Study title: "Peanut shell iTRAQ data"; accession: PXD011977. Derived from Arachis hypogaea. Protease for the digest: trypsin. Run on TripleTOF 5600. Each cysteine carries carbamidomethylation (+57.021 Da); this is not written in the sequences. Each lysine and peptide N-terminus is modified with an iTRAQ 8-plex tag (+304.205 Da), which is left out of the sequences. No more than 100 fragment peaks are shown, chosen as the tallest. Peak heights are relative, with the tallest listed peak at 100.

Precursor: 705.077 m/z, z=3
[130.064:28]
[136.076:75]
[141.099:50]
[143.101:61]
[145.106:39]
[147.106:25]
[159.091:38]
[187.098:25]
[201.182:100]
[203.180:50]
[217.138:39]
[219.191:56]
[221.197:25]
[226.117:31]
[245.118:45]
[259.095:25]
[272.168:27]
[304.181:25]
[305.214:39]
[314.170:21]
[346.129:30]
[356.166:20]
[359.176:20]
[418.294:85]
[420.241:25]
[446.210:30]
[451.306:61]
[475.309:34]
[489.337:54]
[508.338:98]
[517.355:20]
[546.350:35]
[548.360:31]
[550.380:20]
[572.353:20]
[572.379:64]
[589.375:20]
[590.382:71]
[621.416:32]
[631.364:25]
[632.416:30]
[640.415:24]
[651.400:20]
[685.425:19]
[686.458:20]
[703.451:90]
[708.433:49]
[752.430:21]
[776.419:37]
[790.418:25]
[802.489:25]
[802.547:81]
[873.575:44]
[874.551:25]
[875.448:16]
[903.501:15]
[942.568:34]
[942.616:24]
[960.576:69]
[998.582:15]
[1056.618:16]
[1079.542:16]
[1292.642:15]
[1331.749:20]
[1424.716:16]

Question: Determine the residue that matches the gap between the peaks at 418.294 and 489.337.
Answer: For a gap of 71.043, the match is alanine (A), with residue mass 71.037.

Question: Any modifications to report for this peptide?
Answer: No reportable modification.

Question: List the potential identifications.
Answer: IATLVASPFNSSLGK, probability 99%

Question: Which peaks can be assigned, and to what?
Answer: 305.214: whole tag, 418.294: b(1), 489.337: b(2), 508.338: y(2), 572.379: b(3)-18, 590.382: b(3), 621.416: y(3), 802.547: b(5), 873.575: b(6), 1056.618: y(7)

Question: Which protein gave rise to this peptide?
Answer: fructose-bisphosphatase (Ahy_B03g063337, A0A444ZWW0), residues 41 to 55; it is shared, with other genes numbering 1.